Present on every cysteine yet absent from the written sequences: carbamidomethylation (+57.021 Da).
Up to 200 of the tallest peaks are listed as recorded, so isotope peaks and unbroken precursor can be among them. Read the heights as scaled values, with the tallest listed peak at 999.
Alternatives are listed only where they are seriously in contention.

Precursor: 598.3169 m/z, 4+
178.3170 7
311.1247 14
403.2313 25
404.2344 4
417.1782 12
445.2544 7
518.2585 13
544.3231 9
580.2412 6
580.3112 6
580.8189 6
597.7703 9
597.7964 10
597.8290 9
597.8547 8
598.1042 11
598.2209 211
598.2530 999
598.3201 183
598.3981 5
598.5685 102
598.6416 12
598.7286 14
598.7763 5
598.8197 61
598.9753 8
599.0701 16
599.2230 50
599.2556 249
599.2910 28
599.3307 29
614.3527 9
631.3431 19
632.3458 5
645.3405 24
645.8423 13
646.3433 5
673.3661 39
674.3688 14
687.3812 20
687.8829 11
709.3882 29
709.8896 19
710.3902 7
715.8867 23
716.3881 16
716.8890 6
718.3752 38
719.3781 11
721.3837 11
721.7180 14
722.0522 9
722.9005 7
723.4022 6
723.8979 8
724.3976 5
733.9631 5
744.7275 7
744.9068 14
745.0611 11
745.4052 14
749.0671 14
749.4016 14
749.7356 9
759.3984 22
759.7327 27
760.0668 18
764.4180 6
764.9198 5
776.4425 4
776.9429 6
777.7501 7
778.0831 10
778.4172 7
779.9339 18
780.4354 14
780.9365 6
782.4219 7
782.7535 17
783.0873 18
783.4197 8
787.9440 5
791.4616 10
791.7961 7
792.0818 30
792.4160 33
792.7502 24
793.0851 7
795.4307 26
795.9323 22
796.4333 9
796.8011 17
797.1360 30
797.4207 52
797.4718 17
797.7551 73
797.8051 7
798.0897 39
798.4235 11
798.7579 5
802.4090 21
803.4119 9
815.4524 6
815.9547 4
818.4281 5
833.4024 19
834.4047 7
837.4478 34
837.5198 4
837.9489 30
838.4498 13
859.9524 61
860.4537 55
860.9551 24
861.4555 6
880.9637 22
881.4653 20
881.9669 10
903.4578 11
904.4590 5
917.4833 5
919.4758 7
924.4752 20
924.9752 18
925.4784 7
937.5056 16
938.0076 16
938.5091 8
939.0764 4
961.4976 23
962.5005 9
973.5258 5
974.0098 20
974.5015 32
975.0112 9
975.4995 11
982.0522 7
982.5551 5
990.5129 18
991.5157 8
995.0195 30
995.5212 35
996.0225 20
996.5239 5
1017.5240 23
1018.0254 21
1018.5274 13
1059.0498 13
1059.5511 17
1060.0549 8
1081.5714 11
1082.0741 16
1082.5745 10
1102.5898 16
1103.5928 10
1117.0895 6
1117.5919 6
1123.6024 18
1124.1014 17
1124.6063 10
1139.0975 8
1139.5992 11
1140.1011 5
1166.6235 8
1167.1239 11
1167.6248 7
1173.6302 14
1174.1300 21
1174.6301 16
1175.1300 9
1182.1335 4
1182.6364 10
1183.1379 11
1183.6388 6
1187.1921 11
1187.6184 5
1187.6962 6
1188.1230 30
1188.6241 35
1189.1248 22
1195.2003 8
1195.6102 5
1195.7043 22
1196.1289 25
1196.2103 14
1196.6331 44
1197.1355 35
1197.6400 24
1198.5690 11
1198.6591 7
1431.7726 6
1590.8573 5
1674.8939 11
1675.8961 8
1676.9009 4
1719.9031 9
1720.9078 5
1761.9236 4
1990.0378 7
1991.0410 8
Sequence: EKQDISDKKAEKATEEVSKNL [secure]
Molecular formula: C100H172N28O39
Calculated monoisotopic mass: 2389.2336 Da
Matched intensity: 39%
Cleavages seen: 18 of 20
Organism: Homo sapiens
Stretches of unproven order: K9-E11
Explained peaks: 403.23 is c3, 404.23 is c3 M+1, 445.25 is z4, 518.26 is c4, 544.32 is z5, 598.32 is p 4+, 598.57 is p 4+ M+1, 631.34 is c5, 632.35 is c5 M+1, 645.34 is c11 2+, 645.84 is c11 2+ M+1, 646.34 is c11 2+ M+2, 673.37 is z6, 674.37 is z6 M+1, 709.39 is c12 2+, 709.89 is c12 2+ M+1, 710.39 is c12 2+ M+2, 715.89 is z13 2+, 716.39 is z13 2+ M+1, 716.89 is z13 2+ M+2, 718.38 is c6, 719.38 is c6 M+1, 721.38 is c19 3+, 721.72 is c19 3+ M+1, 722.05 is c19 3+ M+2, 723.90 is y13 2+, 724.40 is y13 2+ M+1, 744.91 is c13 2+, 745.41 is c13 2+ M+1, 749.07 is z20 3+, 749.40 is z20 3+ M+1, 749.74 is z20 3+ M+2, 759.40 is c20 3+, 759.73 is c20 3+ M+1, 760.07 is c20 3+ M+2, 797.42 is p 3+, 797.76 is p 3+ M+1, 798.09 is p 3+ M+2, 798.42 is p 3+ M+3, 802.41 is z7, 803.41 is z7+H, 818.43 is y7, 833.40 is c7, 834.40 is c7 M+1, 837.45 is z15 2+, 837.95 is z15 2+ M+1, 838.45 is z15 2+ M+2, 859.95 is c15 2+, 860.45 is c15 2+ M+1, 860.96 is c15 2+ M+2, 861.46 is c15 2+ M+3, 880.96 is z16 2+, 881.47 is z16 2+ M+1, 881.97 is z16 2+ M+2, 903.46 is z8, 904.46 is z8+H, 919.48 is y8, 924.48 is c16 2+, 924.98 is c16 2+ M+1, 925.48 is c16 2+ M+2, 937.51 is z17 2+, 938.01 is z17 2+ M+1, 938.51 is z17 2+ M+2, 961.50 is c8, 962.50 is c8 M+1, 974.01 is c17 2+, 974.50 is z9, 975.50 is z9+H, 990.51 is y9, 991.52 is y9 M+1, 995.02 is z18 2+, 995.52 is z18 2+ M+1, 996.02 is z18 2+ M+2, 996.52 is z18 2+ M+3, 1017.52 is c18 2+, 1018.03 is c18 2+ M+1, 1018.53 is c18 2+ M+2, 1059.05 is z19 2+, 1059.55 is z19 2+ M+1, 1060.05 is z19 2+ M+2, 1081.57 is c19 2+, 1082.07 is c19 2+ M+1, 1082.57 is c19 2+ M+2, 1102.59 is z10, 1103.59 is z10+H, 1431.77 is z13+H, 1674.89 is z15+H, 1675.90 is z15+H M+1, 1676.90 is z15+H M+2, 1761.92 is z16+H, 1990.04 is z18+H, 1991.04 is z18+H M+1

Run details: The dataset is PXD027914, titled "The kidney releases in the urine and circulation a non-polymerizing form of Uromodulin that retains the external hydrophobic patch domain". Source species: Homo sapiens. Experimental condition: method: Orbitrap Fusion Lumos, chymotrypsin digest, EThcD. The protease here was chymotrypsin. Fragment ions were generated by EThcD.